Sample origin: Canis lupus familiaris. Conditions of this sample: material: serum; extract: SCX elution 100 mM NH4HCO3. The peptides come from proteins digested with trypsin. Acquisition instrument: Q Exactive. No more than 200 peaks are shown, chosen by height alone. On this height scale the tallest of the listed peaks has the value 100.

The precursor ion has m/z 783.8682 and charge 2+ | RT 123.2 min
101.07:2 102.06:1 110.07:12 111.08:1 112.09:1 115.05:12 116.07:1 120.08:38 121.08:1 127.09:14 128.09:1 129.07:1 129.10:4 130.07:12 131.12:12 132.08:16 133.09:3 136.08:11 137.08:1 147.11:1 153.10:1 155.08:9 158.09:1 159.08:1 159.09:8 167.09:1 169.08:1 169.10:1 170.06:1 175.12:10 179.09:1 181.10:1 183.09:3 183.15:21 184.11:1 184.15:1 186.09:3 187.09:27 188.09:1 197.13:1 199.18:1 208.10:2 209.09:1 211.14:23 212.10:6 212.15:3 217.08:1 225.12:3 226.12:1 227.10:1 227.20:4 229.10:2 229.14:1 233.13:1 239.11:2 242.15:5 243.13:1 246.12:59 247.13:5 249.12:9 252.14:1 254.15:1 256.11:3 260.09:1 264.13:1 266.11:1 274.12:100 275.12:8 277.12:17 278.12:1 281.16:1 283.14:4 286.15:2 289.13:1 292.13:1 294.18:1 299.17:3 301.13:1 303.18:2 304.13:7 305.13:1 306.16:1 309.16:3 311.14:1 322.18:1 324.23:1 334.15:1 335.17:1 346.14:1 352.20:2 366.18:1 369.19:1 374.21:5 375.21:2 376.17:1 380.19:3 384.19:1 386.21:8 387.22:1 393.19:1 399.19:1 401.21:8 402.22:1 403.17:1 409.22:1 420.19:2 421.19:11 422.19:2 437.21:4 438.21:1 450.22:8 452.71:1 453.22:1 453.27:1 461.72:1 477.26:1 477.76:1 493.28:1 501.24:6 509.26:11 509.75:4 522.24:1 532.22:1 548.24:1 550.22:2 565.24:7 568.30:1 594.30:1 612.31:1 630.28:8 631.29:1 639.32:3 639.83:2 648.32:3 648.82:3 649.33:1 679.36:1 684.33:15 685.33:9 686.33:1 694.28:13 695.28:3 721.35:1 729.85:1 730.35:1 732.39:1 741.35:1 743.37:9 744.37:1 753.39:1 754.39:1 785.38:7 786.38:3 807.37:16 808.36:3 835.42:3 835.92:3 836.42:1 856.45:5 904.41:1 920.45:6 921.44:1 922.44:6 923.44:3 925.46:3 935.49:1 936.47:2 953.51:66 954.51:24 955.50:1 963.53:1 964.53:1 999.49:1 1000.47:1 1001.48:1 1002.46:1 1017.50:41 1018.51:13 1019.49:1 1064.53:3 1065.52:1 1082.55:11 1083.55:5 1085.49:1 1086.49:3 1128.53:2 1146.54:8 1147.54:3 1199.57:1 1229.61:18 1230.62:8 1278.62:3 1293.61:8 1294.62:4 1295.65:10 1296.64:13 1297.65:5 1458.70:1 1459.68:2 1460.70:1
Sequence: SWFEPLLEDM(+15.99)QR
Est. probability: 0.99
Modified residues: oxidation on M10
Theoretical neutral mass: 1565.7184 Da
Precursor error: +2.2 ppm
Explained intensity: 64%
Bond coverage: 10 of 11
Observed mass: 1565.722 Da
Stretches of unproven order: S1-W2
Fragment annotation:
274.12 b2
953.51 y8-CH4SO
246.12 a2
1017.50 y8
120.08 imm. F
954.51 y8-CH4SO 13C
211.14 int PL
183.15 int PL-CO
1229.61 y10-CH4SO
277.12 int FE
807.37 y6
1018.51 y8 13C
694.28 y5
1082.55 y9-CH4SO
421.19 b3
509.26 y8++
175.12 y1
743.37 y6-CH4SO
249.12 int FE-CO
275.12 b2 13C
1230.62 y10-CH4SO 13C
1293.61 y10
386.21 y3-CH4SO
450.22 y3
1146.54 y9
159.09 imm. W
630.28 y5-CH4SO
565.24 y4
920.45 y7
501.24 y4-CH4SO
856.45 y7-CH4SO
247.13 a2 13C
1083.55 y9-CH4SO 13C
1294.62 y10 13C
509.75 y8++ 13C
695.28 y5 13C
225.12 int LE-H2O
808.36 y6 13C
212.15 int PL 13C
256.11 b2-H2O
422.19 b3 13C
1128.53 y9-H2O
101.07 imm. Q
286.15 y2-NH3
303.18 y2
550.22 b4
522.24 a4
744.37 y6-CH4SO 13C
324.23 int PLL
477.26 y8-CH4SO++
1000.47 y8-NH3
102.06 imm. E
334.15 int WF
999.49 y8-H2O
121.08 imm. F 13C
453.27 int EPLL
1001.48 y8-NH3 13C
477.76 y8-CH4SO++ 13C
209.09 int EP-H2O
227.10 int EP
387.22 y3-CH4SO 13C
184.15 int PL-CO 13C
393.19 a3
568.30 int PLLED
306.16 int WF-CO
158.09 y1-NH3
112.09 imm. R-NH3
532.22 b4-H2O
278.12 int FE 13C
243.13 int LE